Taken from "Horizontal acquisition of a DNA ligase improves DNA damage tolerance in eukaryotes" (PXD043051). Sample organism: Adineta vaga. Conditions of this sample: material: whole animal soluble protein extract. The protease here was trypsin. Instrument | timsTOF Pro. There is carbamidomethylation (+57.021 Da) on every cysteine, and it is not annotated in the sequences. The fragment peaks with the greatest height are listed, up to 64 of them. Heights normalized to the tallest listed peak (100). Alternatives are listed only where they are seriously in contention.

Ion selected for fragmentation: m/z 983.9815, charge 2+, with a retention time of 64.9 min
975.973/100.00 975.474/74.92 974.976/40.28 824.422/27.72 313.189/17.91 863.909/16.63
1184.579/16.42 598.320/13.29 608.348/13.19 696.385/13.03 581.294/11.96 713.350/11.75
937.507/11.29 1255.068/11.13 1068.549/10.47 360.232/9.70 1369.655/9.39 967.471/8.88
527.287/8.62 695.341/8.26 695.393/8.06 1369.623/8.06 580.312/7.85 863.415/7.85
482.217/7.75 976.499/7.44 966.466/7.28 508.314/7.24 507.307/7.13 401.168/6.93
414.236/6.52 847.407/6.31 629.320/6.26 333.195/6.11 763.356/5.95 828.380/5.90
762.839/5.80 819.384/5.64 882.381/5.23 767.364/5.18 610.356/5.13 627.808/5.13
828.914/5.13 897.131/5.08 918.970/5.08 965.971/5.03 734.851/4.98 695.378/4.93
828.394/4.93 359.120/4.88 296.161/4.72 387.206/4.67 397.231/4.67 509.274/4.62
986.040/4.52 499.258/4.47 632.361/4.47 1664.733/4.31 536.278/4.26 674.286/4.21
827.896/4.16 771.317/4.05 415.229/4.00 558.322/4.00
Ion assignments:
360.232 → y3
507.307 → y4
608.348 → y5
695.378 → y6
824.422 → y7
937.507 → y8
1068.549 → y9
627.808 → y11++
1369.655 → y12
734.851 → y13++
763.356 → y14++
827.896 → y15++
863.415 → y16++
313.189 → b3
499.258 → b5
598.320 → b6
713.350 → b7
1664.733 → b16
819.384 → y15-NH3++
296.161 → b3-NH3
482.217 → b5-NH3
580.312 → b6-H2O
581.294 → b6-NH3
695.341 → b7-H2O
767.364 → b8-NH3
882.381 → b9-NH3
974.976 → precursor-H2O++
975.474 → precursor-NH3++
401.168 → internal EGVD
828.394 → y15++ iso1
975.973 → precursor-NH3++ iso1
What it could be:
* QLAEGVDADMLESTFGKR - 99%
Molecular formula: C83H135N23O30S
Theoretical neutral mass: 1965.9466 Da
Precursor error: +0.9 ppm
Intensity explained: 67%
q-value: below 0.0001
Measured neutral mass: 1965.948 Da